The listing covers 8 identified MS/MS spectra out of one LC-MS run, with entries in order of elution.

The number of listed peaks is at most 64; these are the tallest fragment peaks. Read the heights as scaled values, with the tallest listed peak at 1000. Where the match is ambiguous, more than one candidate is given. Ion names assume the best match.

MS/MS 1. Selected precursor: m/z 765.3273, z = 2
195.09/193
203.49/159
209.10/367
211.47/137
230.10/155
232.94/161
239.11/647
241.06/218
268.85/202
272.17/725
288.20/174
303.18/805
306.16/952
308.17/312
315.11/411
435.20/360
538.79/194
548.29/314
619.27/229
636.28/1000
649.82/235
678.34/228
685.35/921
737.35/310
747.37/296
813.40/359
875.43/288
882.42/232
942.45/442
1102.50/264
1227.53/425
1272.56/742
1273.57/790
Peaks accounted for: 306.16 y2, 435.20 y3, 548.29 y4, 685.35 y5, 813.40 y6, 942.45 y7, 1272.56 y11, 315.11 b3, 230.10 a2, 1273.57 y11 isotope
Assignment: C[+57.0215]PGGTDEQHIEMR
Estimated probability: 0.99
Other possibilities: none in contention
Molecular formula: C60H96N20O23S2
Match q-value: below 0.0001

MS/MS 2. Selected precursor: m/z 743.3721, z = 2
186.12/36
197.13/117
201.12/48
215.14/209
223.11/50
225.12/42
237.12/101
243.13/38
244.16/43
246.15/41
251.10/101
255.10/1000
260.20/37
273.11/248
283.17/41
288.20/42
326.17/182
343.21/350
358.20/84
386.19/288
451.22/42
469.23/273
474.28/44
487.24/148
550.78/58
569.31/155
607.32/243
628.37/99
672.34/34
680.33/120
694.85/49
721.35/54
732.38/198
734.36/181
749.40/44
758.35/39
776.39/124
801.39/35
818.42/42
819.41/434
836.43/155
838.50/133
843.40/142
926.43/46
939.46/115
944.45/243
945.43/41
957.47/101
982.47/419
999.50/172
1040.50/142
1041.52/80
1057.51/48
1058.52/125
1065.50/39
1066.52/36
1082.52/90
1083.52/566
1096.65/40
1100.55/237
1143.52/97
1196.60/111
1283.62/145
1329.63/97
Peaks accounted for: 246.15 y2, 343.21 y3, 749.40 y6, 836.43 y7, 999.50 y8, 1100.55 y9, 550.78 y9 2+, 607.32 y10 2+, 273.11 b2, 386.19 b3, 487.24 b4, 1143.52 b9, 569.31 y5-NH3, 732.38 y6-NH3, 818.42 y7-H2O, 819.41 y7-NH3, 982.47 y8-NH3, 1082.52 y9-H2O, 1083.52 y9-NH3, 1196.60 y10-NH3, 255.10 b2-H2O, 469.23 b4-H2O, 358.20 a3, 734.36 prec-H2O 2+, 197.13 internal IT-H2O, 215.14 internal IT, 223.11 internal YS-CO, 225.12 internal EI-H2O, 243.13 internal EI, 251.10 internal YS
Assignment: [+42.0106]-TEITYSYSRPAR
Estimated probability: 0.99
Other possibilities: none in contention
Molecular formula: C65H100N18O22
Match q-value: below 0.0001

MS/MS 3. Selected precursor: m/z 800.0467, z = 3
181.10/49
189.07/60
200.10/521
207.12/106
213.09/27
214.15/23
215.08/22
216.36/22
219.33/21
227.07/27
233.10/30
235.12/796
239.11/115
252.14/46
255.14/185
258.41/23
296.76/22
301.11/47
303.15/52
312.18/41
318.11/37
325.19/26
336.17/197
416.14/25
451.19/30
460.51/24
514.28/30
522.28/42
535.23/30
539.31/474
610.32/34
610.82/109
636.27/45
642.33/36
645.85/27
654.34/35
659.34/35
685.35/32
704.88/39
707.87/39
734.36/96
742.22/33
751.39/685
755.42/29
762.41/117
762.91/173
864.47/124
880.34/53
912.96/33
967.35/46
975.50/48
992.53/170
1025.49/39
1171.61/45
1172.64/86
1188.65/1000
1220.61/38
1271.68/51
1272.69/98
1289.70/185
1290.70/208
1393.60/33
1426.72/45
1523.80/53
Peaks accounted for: 312.18 y2, 539.31 y4, 654.34 y5, 751.39 y6, 864.47 y7, 992.53 y8, 1188.65 y10, 1289.70 y11, 1523.80 y13, 762.41 y13 2+, 200.10 b3, 522.28 y4-NH3, 734.36 y6-NH3, 975.50 y8-NH3, 1171.61 y10-NH3, 1271.68 y11-H2O, 704.88 y12-H2O 2+, 1025.49 y18-H2O 2+, 189.07 internal GM, 207.12 internal PH-CO, 213.09 internal DP, 235.12 internal PH, 239.11 internal HT, 301.11 internal DGQ, 318.11 internal GME, 336.17 internal PHT, 416.14 internal DGQD, 451.19 internal DPHT, 762.91 y13 2+ isotope, 1290.70 y11 isotope
Assignment: AAGMEDGQDPHTPVQLPDNLHR
Estimated probability: 0.90
Other possibilities: none in contention
Molecular formula: C100H156N32O35S
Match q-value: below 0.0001

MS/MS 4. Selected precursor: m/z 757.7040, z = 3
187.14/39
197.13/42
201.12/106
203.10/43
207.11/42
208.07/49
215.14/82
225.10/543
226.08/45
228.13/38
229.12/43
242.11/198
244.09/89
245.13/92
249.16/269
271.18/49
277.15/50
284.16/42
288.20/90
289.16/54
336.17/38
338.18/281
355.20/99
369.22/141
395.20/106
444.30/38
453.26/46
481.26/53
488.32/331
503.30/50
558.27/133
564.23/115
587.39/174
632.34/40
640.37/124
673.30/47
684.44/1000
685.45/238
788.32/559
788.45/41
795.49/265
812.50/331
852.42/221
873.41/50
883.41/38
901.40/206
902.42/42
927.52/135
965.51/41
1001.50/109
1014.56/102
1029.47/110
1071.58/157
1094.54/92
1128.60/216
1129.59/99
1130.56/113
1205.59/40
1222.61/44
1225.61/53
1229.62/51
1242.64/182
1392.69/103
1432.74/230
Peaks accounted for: 288.20 y2, 488.32 y4, 587.39 y5, 684.44 y6, 812.50 y7, 927.52 y8, 1014.56 y9, 1071.58 y10, 1128.60 y11, 1242.64 y12, 225.10 b2, 338.18 b3, 395.20 b4, 558.27 b5, 673.30 b6, 788.32 b7, 901.40 b8, 1029.47 b9, 271.18 y2-NH3, 1225.61 y12-NH3, 873.41 a8, 197.13 internal PV, 201.12 internal SL, 229.12 internal DL, 244.09 internal DQ, 284.16 internal PVS
Assignment: SHIGYDDLQNGGSDQPVSLLR
Estimated probability: 0.99
Other possibilities: none in contention
Molecular formula: C96H151N29O35
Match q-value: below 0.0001
Further peaks fit a co-eluting peptide: TEKPFVHPLQELGYESVAAR, charge 3, m/z 757.73; its peaks: 503.30 y5, 632.34 y6, 852.42 y8, 965.51 y9, 1094.54 y10, 1222.61 y11, 1432.74 y13

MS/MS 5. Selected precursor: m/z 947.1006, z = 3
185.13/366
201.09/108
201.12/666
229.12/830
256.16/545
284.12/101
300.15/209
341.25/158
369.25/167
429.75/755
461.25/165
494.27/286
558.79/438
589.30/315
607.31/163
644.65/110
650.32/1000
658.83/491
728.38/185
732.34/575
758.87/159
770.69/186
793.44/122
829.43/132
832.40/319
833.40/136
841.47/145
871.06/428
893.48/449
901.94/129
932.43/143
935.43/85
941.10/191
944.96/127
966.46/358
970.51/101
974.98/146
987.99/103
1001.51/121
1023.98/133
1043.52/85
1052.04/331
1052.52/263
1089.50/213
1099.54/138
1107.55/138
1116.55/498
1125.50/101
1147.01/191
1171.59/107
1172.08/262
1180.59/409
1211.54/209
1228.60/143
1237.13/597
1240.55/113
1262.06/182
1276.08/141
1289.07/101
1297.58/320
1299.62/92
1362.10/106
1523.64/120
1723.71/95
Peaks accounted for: 461.25 y4, 589.30 y5, 429.75 y7 2+, 494.27 y8 2+, 558.79 y9 2+, 658.83 y11 2+, 758.87 y13 2+, 832.40 y14 2+, 974.98 y16 2+, 871.06 y22 3+, 229.12 b2, 300.15 b3, 1523.64 b13, 1723.71 b15, 728.38 y6-NH3, 841.47 y7-NH3, 970.51 y8-NH3, 1099.54 y9-NH3, 1299.62 y11-NH3, 650.32 y11-NH3 2+, 901.94 y15-NH3 2+, 966.46 y16-NH3 2+, 1023.98 y17-NH3 2+, 1089.50 y18-NH3 2+, 1147.01 y19-NH3 2+, 1211.54 y20-NH3 2+, 1262.06 y21-NH3 2+, 1297.58 y22-NH3 2+, 1362.10 y23-NH3 2+, 201.12 a2, 941.10 prec-H2O 3+, 201.09 internal EA
Assignment: VEATEDMDERFAEAEEELRQANTR
Estimated probability: 0.90
Other possibilities: none in contention
Molecular formula: C115H183N35O47S
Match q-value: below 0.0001

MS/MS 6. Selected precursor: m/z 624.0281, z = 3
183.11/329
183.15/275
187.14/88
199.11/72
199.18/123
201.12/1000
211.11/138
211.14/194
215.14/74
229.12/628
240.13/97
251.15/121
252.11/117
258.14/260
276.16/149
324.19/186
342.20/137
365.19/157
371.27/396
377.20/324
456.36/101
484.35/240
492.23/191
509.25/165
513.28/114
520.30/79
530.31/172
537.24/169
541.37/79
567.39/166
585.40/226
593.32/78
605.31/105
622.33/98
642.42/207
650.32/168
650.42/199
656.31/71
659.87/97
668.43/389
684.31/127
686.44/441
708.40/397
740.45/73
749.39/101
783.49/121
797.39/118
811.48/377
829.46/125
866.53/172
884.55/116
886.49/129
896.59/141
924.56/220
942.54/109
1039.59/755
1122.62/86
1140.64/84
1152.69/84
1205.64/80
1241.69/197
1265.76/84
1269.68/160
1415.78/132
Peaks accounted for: 276.16 y2, 377.20 y3, 492.23 y4, 605.31 y5, 886.49 y8, 1205.64 y10, 659.87 y11 2+, 1415.78 y12, 708.40 y12 2+, 229.12 b2, 342.20 b3, 1265.76 b11, 258.14 y2-H2O, 513.28 y9-NH3 2+, 211.11 b2-H2O, 324.19 b3-H2O, 201.12 a2, 530.31 internal PLYR, 740.45 internal PLYRPL
Assignment: EVLLPLYRPLAIDTEK
Estimated probability: 0.99
Other possibilities: none in contention
Molecular formula: C87H144N20O25
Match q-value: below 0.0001

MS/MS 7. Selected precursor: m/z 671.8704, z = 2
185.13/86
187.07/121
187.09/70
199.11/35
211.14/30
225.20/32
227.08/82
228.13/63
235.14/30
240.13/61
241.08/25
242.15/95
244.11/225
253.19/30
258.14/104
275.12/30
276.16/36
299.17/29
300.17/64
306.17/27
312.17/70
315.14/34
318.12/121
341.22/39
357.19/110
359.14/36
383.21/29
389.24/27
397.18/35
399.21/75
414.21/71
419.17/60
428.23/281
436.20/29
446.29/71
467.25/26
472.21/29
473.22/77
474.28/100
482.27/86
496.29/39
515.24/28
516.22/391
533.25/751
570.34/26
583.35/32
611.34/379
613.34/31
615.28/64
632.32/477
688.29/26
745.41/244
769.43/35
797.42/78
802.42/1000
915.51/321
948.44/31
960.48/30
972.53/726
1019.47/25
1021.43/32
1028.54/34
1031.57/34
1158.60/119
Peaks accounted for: 436.20 y3, 533.25 y4, 632.32 y5, 745.41 y6, 802.42 y7, 915.51 y8, 972.53 y9, 1158.60 y10, 185.13 b2, 428.23 b4, 318.12 y2-NH3, 419.17 y3-NH3, 515.24 y4-H2O, 516.22 y4-NH3, 199.11 internal PT, 228.13 internal GLG, 244.11 internal WG, 300.17 internal LW, 341.22 internal GLGI, 357.19 internal LWG, 414.21 internal WGLG
Assignment: ALWGLGIVPTC[+57.0215]R
Estimated probability: 0.99
Other possibilities: none in contention
Molecular formula: C61H99N17O15S
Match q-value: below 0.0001
Further peaks fit a co-eluting peptide: RAFVHWYVGEGMEEGEFSEAREDLAALEK, charge 5, m/z 671.92; its peaks: 276.16 y2, 389.24 y3, 474.28 b4, 611.34 b5, 797.42 b6

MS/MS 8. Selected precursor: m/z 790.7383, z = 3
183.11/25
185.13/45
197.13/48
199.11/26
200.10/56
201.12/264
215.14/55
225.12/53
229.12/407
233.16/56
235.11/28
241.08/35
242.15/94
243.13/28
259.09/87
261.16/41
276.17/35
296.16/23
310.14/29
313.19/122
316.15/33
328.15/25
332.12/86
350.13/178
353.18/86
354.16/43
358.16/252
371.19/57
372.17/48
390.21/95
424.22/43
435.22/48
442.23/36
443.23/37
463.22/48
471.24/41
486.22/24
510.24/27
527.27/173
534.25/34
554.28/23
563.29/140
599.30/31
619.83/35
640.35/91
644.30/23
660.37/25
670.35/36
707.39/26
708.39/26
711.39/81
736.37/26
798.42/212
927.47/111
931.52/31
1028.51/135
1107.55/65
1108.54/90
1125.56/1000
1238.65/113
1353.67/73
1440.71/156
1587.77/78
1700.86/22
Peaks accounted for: 276.17 y2, 390.21 y3, 527.27 y4, 640.35 y5, 711.39 y6, 798.42 y7, 927.47 y8, 1028.51 y9, 1125.56 y10, 563.29 y10 2+, 1238.65 y11, 619.83 y11 2+, 1353.67 y12, 1440.71 y13, 1587.77 y14, 1700.86 y15, 229.12 b2, 358.16 b3, 471.24 b4, 599.30 b5, 670.35 b6, 510.24 y4-NH3, 1107.55 y10-H2O, 1108.54 y10-NH3, 554.28 y10-H2O 2+, 201.12 a2, 185.13 internal AL, 199.11 internal PT, 200.10 internal QA, 215.14 internal EL-CO, 225.12 internal EL-H2O, 233.16 internal LF-CO, 235.11 internal FS, 241.08 internal EE-H2O, 242.15 internal LQ, 243.13 internal EL, 259.09 internal EE, 261.16 internal LF, 310.14 internal PTE-H2O, 313.19 internal LQA, 316.15 internal SDL, 328.15 internal PTE, 332.12 internal FSD-H2O, 350.13 internal FSD, 353.18 internal ELQ-H2O, 354.16 internal EEL-H2O, 371.19 internal ELQ, 372.17 internal EEL, 442.23 internal ELQA, 463.22 internal LFSD, 486.22 internal PTESA
Assignment: VEELQALFSDLPTESALHNTR
Estimated probability: 0.99
Other possibilities: none in contention
Molecular formula: C103H164N28O36
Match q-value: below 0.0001

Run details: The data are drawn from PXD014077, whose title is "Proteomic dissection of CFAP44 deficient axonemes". Species of origin: Leishmania mexicana MHOM/GT/2001/U1103. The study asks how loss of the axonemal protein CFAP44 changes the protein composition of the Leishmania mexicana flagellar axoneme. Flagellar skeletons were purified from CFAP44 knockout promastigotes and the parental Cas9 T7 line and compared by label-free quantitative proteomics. The sample: strain: MHOM/GT/2001/U1103 Cas9 T7; material: flagellar skeletons (axonemes) of promastigotes; genotype: parental (Cas9 T7); extract: detergent- and salt-insoluble flagellar skeleton fraction. Protein digestion was performed with trypsin. Run on Q Exactive, fragmented with HCD.